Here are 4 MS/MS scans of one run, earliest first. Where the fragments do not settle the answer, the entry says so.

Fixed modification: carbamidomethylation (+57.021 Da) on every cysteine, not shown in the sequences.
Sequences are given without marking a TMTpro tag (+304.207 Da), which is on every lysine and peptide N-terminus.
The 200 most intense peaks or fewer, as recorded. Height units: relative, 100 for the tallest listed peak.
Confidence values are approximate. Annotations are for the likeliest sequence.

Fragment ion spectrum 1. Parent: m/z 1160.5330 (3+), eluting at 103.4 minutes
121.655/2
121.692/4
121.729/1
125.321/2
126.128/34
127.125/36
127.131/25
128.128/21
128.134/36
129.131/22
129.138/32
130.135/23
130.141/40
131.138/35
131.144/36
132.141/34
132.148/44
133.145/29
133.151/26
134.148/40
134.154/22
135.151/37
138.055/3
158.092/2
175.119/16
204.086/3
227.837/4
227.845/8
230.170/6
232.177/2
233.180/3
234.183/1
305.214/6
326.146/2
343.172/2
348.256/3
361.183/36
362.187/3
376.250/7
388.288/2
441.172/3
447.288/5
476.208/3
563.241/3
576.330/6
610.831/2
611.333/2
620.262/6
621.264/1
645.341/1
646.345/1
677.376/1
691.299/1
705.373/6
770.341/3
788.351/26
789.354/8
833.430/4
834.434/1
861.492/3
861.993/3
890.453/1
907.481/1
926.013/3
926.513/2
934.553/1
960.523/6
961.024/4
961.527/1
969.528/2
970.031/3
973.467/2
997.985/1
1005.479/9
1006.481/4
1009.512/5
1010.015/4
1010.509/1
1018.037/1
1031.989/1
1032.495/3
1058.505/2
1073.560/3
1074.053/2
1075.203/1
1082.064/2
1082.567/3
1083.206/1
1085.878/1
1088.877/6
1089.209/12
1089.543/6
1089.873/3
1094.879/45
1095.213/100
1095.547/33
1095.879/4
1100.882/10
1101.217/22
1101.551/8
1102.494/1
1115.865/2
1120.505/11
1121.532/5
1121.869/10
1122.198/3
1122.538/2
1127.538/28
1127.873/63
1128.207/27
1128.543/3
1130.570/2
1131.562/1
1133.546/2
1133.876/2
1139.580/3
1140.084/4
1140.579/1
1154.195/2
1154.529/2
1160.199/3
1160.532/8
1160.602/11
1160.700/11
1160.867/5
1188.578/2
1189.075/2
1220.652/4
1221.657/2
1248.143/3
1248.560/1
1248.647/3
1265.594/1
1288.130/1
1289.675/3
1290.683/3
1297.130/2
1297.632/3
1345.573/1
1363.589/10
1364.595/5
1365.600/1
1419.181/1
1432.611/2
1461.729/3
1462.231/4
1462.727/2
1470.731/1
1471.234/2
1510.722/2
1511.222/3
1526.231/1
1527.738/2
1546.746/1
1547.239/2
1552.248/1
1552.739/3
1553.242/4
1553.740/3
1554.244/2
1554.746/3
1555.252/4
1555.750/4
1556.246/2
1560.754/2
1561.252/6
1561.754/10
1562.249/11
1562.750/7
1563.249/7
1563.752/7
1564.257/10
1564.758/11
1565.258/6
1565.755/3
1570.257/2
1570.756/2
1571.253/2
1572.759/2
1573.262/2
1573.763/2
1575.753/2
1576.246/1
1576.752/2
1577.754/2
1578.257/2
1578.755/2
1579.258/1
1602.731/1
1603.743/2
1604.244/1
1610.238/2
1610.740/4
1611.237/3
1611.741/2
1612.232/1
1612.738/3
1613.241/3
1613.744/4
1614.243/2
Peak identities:
* 126.128 = reporter ion
* 127.125 = reporter ion
* 127.131 = reporter ion
* 128.128 = reporter ion
* 128.134 = reporter ion
* 129.131 = reporter ion
* 129.138 = reporter ion
* 130.135 = reporter ion
* 130.141 = reporter ion
* 131.138 = reporter ion
* 131.144 = reporter ion
* 132.141 = reporter ion
* 132.148 = reporter ion
* 133.145 = reporter ion
* 133.151 = reporter ion
* 134.148 = reporter ion
* 134.154 = reporter ion
* 135.151 = reporter ion
* 158.092 = y1-NH3
* 175.119 = y1
* 305.214 = intact tag
* 343.172 = y3-H2O
* 348.256 = a1
* 361.183 = y3
* 362.187 = y3 isotope
* 376.250 = b1
* 447.288 = b2
* 476.208 = y4
* 563.241 = y5
* 576.330 = b3
* 610.831 = y9++
* 611.333 = y9++ isotope
* 620.262 = y6
* 621.264 = y6 isotope
* 645.341 = y10-H3PO4++
* 677.376 = a4
* 691.299 = y7
* 705.373 = b4
* 770.341 = y8-H2O
* 788.351 = y8
* 789.354 = y8 isotope
* 833.430 = b5
* 834.434 = b5 isotope
* 861.492 = y11-H3PO4++
* 861.993 = y11-H3PO4++ isotope
* 890.453 = b6
* 926.013 = y12-H3PO4++
* 926.513 = y12-H3PO4++ isotope
* 1005.479 = b7
* 1006.481 = b7 isotope
* 1009.512 = y13-H3PO4++
* 1010.015 = y13-H3PO4++ isotope
* 1010.509 = y13-H3PO4++ 2nd isotope
* 1058.505 = y13++
* 1102.494 = b8-H2O
* 1120.505 = b8
* 1127.538 = prec-H3PO4+++
* 1127.873 = prec-H3PO4+++ isotope
* 1128.207 = prec-H3PO4+++ 2nd isotope
* 1128.543 = prec-H3PO4+++ 3rd isotope
* 1154.195 = prec-H2O+++
* 1154.529 = prec-H2O+++ isotope
* 1160.199 = prec+++
* 1160.532 = prec+++ isotope
* 1160.867 = prec+++ 2nd isotope
* 1188.578 = y16-H3PO4++
* 1189.075 = y16-H3PO4++ isotope
* 1220.652 = y9
* 1221.657 = y9 isotope
* 1248.560 = b9
* 1289.675 = y10-H3PO4
* 1290.683 = y10-H3PO4 isotope
* 1297.130 = b15-H3PO4++
* 1297.632 = b15-H3PO4++ isotope
* 1345.573 = b10-H2O
* 1363.589 = b10
* 1364.595 = b10 isotope
* 1365.600 = b10 2nd isotope
* 1432.611 = b11-H3PO4
* 1510.722 = b20-H3PO4++
* 1511.222 = b20-H3PO4++ isotope
* 1603.743 = b22-H3PO4++
* 1604.244 = b22-H3PO4++ isotope
Putative peptide: AAEEQGDDQDS[Phospho]EKS[Phospho]KPAGSDGER picked at isotope +1
Confidence in the match: 0.99
Bond coverage: 18 of 22
Protein: Heterogeneous nuclear ribonucleoprotein U-like protein 2 (HNRNPUL2, Q1KMD3)

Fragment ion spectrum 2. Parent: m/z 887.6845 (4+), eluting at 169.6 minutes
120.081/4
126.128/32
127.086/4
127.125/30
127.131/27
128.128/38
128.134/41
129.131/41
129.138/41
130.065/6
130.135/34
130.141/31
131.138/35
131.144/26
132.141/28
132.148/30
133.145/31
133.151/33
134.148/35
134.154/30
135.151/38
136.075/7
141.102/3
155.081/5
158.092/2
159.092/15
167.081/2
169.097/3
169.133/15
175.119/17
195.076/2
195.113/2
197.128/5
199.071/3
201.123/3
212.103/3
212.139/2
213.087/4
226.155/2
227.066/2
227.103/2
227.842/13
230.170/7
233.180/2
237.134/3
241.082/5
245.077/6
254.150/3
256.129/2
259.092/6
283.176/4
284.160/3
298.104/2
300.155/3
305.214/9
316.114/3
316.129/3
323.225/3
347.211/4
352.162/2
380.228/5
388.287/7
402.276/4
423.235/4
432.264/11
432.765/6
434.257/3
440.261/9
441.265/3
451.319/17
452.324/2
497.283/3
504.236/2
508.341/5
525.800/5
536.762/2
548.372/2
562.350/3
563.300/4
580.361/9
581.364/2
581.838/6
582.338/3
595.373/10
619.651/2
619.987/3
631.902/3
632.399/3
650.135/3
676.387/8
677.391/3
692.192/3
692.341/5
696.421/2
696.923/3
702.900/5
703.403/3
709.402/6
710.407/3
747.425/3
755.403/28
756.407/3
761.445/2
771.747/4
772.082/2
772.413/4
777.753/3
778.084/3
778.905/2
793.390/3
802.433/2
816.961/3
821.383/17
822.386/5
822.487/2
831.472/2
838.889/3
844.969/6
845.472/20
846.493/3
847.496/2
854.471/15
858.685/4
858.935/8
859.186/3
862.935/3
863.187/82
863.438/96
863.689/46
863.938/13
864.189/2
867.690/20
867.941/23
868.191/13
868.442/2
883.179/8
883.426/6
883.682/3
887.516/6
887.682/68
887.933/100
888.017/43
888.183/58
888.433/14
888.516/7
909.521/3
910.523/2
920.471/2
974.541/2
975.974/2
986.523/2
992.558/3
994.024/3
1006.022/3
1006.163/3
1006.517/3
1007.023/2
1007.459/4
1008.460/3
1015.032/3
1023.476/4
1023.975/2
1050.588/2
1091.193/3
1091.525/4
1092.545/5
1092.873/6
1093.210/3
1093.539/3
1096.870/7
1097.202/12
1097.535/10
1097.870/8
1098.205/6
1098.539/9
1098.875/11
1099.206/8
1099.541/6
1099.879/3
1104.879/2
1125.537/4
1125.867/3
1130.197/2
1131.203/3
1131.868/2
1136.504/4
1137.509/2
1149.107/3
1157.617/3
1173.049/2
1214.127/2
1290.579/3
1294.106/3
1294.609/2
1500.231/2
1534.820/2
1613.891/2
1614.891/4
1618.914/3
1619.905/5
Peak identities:
* 126.128 = reporter ion
* 127.125 = reporter ion
* 127.131 = reporter ion
* 128.128 = reporter ion
* 128.134 = reporter ion
* 129.131 = reporter ion
* 129.138 = reporter ion
* 130.135 = reporter ion
* 130.141 = reporter ion
* 131.138 = reporter ion
* 131.144 = reporter ion
* 132.141 = reporter ion
* 132.148 = reporter ion
* 133.145 = reporter ion
* 133.151 = reporter ion
* 134.148 = reporter ion
* 134.154 = reporter ion
* 135.151 = reporter ion
* 158.092 = y1-NH3
* 159.092 = immonium W
* 175.119 = y1
* 305.214 = intact tag
* 347.211 = y6++
* 423.235 = y4-NH3
* 432.264 = y8++
* 432.765 = y8++ isotope
* 434.257 = b1
* 440.261 = y4
* 441.265 = y4 isotope
* 563.300 = b2
* 581.838 = y11++
* 582.338 = y11++ isotope
* 619.651 = y16+++
* 619.987 = y16+++ isotope
* 676.387 = y6-NH3
* 677.391 = y6-NH3 isotope
* 692.341 = b3
* 702.900 = y13++
* 703.403 = y13++ isotope
* 747.425 = y7-NH3
* 793.390 = a4
* 821.383 = b4
* 822.386 = b4 isotope
* 846.493 = y8-NH3
* 847.496 = y8-NH3 isotope
* 862.935 = prec-H3PO4++++
* 863.187 = prec-H3PO4++++ isotope
* 863.438 = prec-H3PO4++++ 2nd isotope
* 863.689 = prec-H3PO4++++ 3rd isotope
* 883.179 = prec-NH3++++
* 883.426 = prec-NH3++++ isotope
* 883.682 = prec-NH3++++ 2nd isotope
* 992.558 = y9
* 1007.459 = b5
* 1008.460 = b5 isotope
* 1136.504 = b6
* 1137.509 = b6 isotope
* 1290.579 = b8-H2O
Putative peptide: EEEEWEATLGPDRES[Phospho]LEGLEVAPRPPAR picked at isotope +1
Confidence in the match: 0.55
Next best: EEEEWEAT[Phospho]LGPDRESLEGLEVAPRPPAR picked at isotope +1 0.35
The doubt is over which residue is modified.
Protein: Paraneoplastic antigen Ma3 (PNMA3, Q9UL41)

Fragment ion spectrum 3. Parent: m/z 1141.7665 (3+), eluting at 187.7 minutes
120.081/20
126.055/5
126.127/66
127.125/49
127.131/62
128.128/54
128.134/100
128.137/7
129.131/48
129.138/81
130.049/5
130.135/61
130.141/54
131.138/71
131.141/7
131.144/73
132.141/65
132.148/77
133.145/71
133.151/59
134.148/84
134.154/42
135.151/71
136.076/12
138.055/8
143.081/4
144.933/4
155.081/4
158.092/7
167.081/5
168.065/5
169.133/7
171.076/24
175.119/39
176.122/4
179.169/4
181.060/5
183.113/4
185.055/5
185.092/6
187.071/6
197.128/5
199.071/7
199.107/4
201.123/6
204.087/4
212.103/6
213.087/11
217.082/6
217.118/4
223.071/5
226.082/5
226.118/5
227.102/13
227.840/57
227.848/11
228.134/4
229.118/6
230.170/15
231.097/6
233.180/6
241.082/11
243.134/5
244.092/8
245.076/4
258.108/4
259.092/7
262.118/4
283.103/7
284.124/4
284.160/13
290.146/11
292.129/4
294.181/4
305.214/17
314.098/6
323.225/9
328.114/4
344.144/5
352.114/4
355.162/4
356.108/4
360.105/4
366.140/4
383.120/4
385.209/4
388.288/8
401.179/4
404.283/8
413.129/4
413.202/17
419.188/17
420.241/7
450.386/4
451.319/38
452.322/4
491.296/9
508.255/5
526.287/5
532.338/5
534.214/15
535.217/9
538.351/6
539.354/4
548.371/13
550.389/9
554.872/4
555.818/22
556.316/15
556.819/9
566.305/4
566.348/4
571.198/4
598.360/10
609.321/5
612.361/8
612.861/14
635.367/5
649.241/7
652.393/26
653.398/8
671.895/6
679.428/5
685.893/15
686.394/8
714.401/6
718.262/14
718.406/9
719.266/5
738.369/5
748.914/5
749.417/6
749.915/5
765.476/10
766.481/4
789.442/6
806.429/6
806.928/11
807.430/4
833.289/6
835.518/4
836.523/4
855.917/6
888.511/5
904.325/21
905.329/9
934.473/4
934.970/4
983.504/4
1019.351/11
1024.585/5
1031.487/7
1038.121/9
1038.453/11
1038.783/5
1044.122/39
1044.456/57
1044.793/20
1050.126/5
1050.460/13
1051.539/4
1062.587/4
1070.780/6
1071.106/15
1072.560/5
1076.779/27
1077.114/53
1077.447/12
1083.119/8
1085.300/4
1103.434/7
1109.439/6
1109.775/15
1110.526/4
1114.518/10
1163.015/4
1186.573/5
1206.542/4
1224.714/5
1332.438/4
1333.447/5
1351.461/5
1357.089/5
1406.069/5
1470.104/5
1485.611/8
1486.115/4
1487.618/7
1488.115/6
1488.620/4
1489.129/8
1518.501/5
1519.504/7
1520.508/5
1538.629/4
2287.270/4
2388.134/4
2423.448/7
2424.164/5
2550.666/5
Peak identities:
* 120.081 = immonium F
* 126.127 = reporter ion
* 127.125 = reporter ion
* 127.131 = reporter ion
* 128.128 = reporter ion
* 128.134 = reporter ion
* 128.137 = reporter ion
* 129.131 = reporter ion
* 129.138 = reporter ion
* 130.135 = reporter ion
* 130.141 = reporter ion
* 131.138 = reporter ion
* 131.141 = reporter ion
* 131.144 = reporter ion
* 132.141 = reporter ion
* 132.148 = reporter ion
* 133.145 = reporter ion
* 133.151 = reporter ion
* 134.148 = reporter ion
* 134.154 = reporter ion
* 135.151 = reporter ion
* 158.092 = y1-NH3
* 175.119 = y1
* 176.122 = y1 isotope
* 290.146 = y2
* 305.214 = intact tag
* 360.105 = int. EDD
* 401.179 = y3-H2O
* 419.188 = y3
* 420.241 = b1
* 491.296 = b3++
* 534.214 = y4
* 535.217 = y4 isotope
* 555.818 = b4++
* 556.316 = b4++ isotope
* 556.819 = b4++ 2nd isotope
* 612.361 = b5++
* 649.241 = y5
* 685.893 = b6++
* 686.394 = b6++ isotope
* 714.401 = b7++
* 718.262 = y6-H3PO4
* 719.266 = y6-H3PO4 isotope
* 748.914 = b8-H3PO4++
* 749.417 = b8-H3PO4++ isotope
* 749.915 = b8-H3PO4++ 2nd isotope
* 806.429 = b9-H3PO4++
* 806.928 = b9-H3PO4++ isotope
* 807.430 = b9-H3PO4++ 2nd isotope
* 833.289 = y7-H3PO4
* 835.518 = b2-NH3
* 904.325 = y8-H3PO4
* 905.329 = y8-H3PO4 isotope
* 1019.351 = y9-H3PO4
Putative peptide: DKEEIFGS[Phospho]DADS[Phospho]EDDADS[Phospho]DDEDR
Confidence in the match: 0.98
Bond coverage: 11 of 22
Protein: RNA polymerase II-associated factor 1 homolog (PAF1, Q8N7H5)

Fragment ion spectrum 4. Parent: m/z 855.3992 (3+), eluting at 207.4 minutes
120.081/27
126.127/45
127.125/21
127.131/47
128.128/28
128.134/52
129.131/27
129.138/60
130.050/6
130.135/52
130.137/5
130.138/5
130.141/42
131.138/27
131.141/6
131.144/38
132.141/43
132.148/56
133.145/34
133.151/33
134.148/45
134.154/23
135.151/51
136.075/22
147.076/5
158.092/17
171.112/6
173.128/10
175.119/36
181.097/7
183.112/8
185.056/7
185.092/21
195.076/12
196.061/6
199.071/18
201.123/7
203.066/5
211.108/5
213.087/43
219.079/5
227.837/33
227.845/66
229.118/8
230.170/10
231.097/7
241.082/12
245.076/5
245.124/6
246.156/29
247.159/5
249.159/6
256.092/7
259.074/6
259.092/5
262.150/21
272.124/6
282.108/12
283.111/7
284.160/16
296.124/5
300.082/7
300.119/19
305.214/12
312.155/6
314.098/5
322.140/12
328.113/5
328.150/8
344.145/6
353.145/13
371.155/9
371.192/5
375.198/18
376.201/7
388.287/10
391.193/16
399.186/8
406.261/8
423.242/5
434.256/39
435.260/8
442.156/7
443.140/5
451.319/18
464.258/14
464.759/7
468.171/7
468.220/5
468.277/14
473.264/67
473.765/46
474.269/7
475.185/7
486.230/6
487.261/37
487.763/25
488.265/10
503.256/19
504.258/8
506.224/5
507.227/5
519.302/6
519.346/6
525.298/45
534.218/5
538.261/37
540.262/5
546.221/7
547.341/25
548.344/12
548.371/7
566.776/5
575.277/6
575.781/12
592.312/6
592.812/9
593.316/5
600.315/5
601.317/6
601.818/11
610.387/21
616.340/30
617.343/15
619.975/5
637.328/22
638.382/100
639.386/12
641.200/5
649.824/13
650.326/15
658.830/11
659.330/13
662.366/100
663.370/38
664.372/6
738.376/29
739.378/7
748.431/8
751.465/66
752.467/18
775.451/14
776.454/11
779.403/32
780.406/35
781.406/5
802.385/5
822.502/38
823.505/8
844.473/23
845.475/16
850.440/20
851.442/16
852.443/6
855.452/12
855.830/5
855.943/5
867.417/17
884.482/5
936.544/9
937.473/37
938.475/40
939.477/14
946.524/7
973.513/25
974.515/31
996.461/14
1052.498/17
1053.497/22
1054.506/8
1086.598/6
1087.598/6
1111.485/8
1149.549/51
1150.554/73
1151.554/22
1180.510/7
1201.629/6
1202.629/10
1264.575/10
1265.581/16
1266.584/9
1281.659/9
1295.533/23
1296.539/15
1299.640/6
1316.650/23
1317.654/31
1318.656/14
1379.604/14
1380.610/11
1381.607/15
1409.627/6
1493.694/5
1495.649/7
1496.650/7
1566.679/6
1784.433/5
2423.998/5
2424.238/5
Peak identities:
* 126.127 = reporter ion
* 127.125 = reporter ion
* 127.131 = reporter ion
* 128.128 = reporter ion
* 128.134 = reporter ion
* 129.131 = reporter ion
* 129.138 = reporter ion
* 130.135 = reporter ion
* 130.137 = reporter ion
* 130.138 = reporter ion
* 130.141 = reporter ion
* 131.138 = reporter ion
* 131.141 = reporter ion
* 131.144 = reporter ion
* 132.141 = reporter ion
* 132.148 = reporter ion
* 133.145 = reporter ion
* 133.151 = reporter ion
* 134.148 = reporter ion
* 134.154 = reporter ion
* 135.151 = reporter ion
* 136.075 = immonium Y
* 158.092 = y1-NH3
* 175.119 = y1
* 246.156 = y2
* 247.159 = y2 isotope
* 282.108 = int. PDS-H2O
* 300.119 = int. PDS
* 305.214 = intact tag
* 322.140 = int. SAY
* 328.113 = int. DDP
* 344.145 = int. LDD
* 371.155 = int. PDSA
* 371.192 = int. LQE
* 375.198 = y3
* 376.201 = y3 isotope
* 406.261 = a1
* 434.256 = b1
* 435.260 = b1 isotope
* 443.140 = int. DDPD
* 486.230 = y4-NH3
* 503.256 = y4
* 504.258 = y4 isotope
* 519.346 = a2
* 534.218 = int. PDSAY
* 547.341 = b2
* 548.344 = b2 isotope
* 575.277 = y10++
* 575.781 = y10++ isotope
* 616.340 = y5
* 617.343 = y5 isotope
* 662.366 = b3
* 663.370 = b3 isotope
* 664.372 = b3 2nd isotope
* 775.451 = b4
* 776.454 = b4 isotope
* 779.403 = y6
* 780.406 = y6 isotope
* 781.406 = y6 2nd isotope
* 844.473 = b5-H3PO4
* 845.475 = b5-H3PO4 isotope
* 850.440 = y7
* 851.442 = y7 isotope
* 852.443 = y7 2nd isotope
* 937.473 = y8
* 938.475 = y8 isotope
* 939.477 = y8 2nd isotope
* 973.513 = b6-H3PO4
* 974.515 = b6-H3PO4 isotope
* 1052.498 = y9
* 1053.497 = y9 isotope
* 1054.506 = y9 2nd isotope
* 1086.598 = b7-H3PO4
* 1087.598 = b7-H3PO4 isotope
* 1149.549 = y10
* 1150.554 = y10 isotope
* 1151.554 = y10 2nd isotope
* 1201.629 = b8-H3PO4
* 1202.629 = b8-H3PO4 isotope
* 1264.575 = y11
* 1265.581 = y11 isotope
* 1266.584 = y11 2nd isotope
* 1316.650 = b9-H3PO4
* 1317.654 = b9-H3PO4 isotope
* 1318.656 = b9-H3PO4 2nd isotope
* 1379.604 = y12
* 1380.610 = y12 isotope
* 1381.607 = y12 2nd isotope
Putative peptide: ELDLS[Phospho]ELDDPDSAYLQEAR picked at isotope +1
Confidence in the match: 0.99
Bond coverage: 16 of 18
Protein: Death domain-associated protein 6 (DAXX, Q9UER7)

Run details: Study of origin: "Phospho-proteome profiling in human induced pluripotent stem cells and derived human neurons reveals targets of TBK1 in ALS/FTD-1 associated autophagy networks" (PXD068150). Source organism: Homo sapiens. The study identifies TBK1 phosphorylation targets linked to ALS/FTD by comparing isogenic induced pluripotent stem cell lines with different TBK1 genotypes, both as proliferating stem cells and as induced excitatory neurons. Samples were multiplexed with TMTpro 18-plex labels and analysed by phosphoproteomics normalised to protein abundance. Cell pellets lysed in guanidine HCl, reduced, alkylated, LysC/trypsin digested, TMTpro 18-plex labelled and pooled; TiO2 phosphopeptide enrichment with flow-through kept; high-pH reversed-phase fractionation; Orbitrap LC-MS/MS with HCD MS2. The sample: method: TMTpro 18-plex, Orbitrap HCD MS2. The protease used was trypsin. How were the ions fragmented? By HCD.